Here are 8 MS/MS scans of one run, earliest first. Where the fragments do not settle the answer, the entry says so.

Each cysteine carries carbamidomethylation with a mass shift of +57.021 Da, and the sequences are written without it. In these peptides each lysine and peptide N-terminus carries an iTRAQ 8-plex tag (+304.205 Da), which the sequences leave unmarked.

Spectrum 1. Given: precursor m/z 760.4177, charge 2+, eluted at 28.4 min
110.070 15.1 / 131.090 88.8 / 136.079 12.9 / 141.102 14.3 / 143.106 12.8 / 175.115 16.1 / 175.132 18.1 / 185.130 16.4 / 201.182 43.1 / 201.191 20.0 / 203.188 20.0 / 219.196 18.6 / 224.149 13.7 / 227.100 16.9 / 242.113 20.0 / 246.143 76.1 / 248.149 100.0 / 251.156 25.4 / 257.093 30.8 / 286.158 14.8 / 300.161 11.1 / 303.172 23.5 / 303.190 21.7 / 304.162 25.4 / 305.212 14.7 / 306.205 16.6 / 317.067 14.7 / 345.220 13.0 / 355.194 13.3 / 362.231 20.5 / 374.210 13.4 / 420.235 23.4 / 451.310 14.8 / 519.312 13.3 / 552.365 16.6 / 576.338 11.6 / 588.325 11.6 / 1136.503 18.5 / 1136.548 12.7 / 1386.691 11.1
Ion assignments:
304.162 y2+ +ER
420.235 b1+ +D
519.312 b2+ +V
305.212 tag ion
Peptide: DVLLQVEDER
ID confidence: 0.30
Close rivals: none of these (0.70)
Observed mass: 1518.821 Da

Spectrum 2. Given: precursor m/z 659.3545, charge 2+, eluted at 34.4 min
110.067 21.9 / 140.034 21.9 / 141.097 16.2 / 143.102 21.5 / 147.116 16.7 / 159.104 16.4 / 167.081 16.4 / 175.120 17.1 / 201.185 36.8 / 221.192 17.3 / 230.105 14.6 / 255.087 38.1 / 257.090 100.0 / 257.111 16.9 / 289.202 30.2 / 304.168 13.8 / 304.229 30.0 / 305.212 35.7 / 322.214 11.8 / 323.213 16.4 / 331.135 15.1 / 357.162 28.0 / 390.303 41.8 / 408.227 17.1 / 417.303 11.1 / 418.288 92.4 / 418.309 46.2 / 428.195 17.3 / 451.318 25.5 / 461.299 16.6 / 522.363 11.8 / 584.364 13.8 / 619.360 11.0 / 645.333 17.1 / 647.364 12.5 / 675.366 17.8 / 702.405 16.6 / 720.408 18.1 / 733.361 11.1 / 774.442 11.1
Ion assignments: nothing assigned
Peptide: none found
Observed mass: 1316.694 Da

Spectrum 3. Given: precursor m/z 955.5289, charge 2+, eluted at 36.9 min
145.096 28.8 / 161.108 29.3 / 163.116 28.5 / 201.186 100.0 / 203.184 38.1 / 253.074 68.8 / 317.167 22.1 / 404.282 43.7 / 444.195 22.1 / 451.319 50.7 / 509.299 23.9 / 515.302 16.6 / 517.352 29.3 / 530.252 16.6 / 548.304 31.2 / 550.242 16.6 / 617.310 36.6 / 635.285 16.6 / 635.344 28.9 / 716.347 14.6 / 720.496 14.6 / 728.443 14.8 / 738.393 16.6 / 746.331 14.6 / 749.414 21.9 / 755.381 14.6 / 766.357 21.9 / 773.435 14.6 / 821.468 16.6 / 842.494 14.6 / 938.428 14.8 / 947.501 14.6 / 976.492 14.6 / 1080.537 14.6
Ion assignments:
821.468 y4+
766.357 b4+
976.492 b6+ +PI
617.310 b3-H2O+
Peptide: QDSMPILPSWK
ID confidence: 0.90
Precursor mass error: -8.4 ppm | Share of listed intensity explained: 10% | Observed mass: 1909.043 Da | Order not shown by the fragments: Q1-M4, P5-I6, P8-K11

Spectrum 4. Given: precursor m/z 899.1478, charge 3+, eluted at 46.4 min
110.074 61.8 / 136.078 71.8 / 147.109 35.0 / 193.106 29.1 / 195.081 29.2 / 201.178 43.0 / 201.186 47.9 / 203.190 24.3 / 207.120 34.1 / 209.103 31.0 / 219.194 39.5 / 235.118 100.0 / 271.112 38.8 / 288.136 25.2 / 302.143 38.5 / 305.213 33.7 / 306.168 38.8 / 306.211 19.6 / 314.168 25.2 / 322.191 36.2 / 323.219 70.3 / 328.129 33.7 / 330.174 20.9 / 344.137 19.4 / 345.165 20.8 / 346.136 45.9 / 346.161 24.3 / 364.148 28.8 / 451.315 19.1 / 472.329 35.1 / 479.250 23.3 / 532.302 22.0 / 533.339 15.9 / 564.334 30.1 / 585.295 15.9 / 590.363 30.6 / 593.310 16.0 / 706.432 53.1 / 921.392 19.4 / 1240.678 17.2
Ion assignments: nothing assigned
Peptide: unidentified
Observed mass: 2694.422 Da

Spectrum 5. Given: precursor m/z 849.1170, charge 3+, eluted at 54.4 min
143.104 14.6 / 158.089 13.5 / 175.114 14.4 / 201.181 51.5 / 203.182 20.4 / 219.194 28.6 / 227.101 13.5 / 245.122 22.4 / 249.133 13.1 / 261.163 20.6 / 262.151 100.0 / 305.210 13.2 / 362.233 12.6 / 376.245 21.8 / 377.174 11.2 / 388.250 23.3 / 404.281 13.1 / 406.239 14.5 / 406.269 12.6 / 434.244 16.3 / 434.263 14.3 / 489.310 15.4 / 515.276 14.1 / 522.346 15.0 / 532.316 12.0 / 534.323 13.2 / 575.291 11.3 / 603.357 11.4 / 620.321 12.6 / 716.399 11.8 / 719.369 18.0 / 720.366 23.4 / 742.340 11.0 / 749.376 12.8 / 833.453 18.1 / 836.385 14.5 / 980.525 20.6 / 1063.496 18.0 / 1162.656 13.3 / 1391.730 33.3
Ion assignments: nothing assigned
Peptide: unassigned
Observed mass: 2544.329 Da

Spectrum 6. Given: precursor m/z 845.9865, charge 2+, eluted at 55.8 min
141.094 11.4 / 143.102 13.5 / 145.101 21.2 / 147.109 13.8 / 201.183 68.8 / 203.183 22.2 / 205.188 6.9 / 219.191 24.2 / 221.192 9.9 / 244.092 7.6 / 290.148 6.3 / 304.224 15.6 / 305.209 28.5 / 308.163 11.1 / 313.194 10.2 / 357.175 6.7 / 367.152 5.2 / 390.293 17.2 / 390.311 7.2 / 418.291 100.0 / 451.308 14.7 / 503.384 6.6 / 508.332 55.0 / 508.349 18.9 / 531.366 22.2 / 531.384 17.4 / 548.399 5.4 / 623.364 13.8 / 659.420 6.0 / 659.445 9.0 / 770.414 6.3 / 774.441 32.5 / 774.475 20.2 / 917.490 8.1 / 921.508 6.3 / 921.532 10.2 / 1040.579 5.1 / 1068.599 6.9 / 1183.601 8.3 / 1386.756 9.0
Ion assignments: nothing assigned
Peptide: no confident match
Observed mass: 1689.958 Da

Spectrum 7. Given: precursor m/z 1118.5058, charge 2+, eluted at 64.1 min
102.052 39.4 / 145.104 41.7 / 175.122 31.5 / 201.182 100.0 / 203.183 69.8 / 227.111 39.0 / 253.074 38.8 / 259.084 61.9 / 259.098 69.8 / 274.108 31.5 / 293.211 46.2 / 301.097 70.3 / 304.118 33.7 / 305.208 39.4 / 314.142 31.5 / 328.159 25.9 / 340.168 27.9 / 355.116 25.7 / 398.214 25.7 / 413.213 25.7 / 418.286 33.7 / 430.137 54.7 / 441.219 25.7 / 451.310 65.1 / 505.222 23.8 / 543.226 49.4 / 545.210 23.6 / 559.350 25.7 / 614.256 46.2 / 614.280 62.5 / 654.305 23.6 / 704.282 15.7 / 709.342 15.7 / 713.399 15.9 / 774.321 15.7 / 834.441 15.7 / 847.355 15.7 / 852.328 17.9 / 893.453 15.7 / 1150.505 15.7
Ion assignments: nothing assigned
Peptide: not identified
Observed mass: 2234.997 Da

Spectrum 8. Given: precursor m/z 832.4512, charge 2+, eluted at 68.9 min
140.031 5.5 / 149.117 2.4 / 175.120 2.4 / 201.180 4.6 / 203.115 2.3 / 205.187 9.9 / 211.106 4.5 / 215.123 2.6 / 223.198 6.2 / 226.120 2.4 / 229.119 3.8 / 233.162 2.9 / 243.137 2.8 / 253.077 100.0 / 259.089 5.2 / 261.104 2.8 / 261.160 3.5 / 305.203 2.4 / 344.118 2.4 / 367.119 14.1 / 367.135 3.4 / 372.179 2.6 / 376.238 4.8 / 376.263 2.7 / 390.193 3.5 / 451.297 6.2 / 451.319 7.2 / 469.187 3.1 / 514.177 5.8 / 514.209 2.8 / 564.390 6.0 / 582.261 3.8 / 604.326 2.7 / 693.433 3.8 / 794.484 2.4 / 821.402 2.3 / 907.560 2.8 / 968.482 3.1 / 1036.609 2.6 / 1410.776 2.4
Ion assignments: nothing assigned
Peptide: not identified
Observed mass: 1662.888 Da

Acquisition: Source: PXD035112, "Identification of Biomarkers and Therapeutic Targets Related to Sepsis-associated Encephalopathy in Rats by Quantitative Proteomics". In terms of species, the sample is from Rattus norvegicus. The study looks for brain proteins altered in sepsis-associated encephalopathy in a rat model. Rats got cecal ligation and puncture (CLP) or sham surgery, whole brains were taken 24 h later, and pooled brain lysates from both groups were compared by isobaric-labelled quantitative proteomics. Whole brains (3 pooled per tube) lysed in SDS buffer, reduced, alkylated, trypsin digested, iTRAQ 8-plex labelled, high-pH reversed-phase fractionated into 12 fractions, nano-LC C18 with data-dependent acquisition on a TripleTOF 5600. Sample conditions: strain: Sprague-Dawley; material: whole brain tissue; time: 24 h after surgery; mixed groups: cecal ligation and puncture sepsis and sham surgery. The proteins had been digested by trypsin. MS instrument: TripleTOF 5600.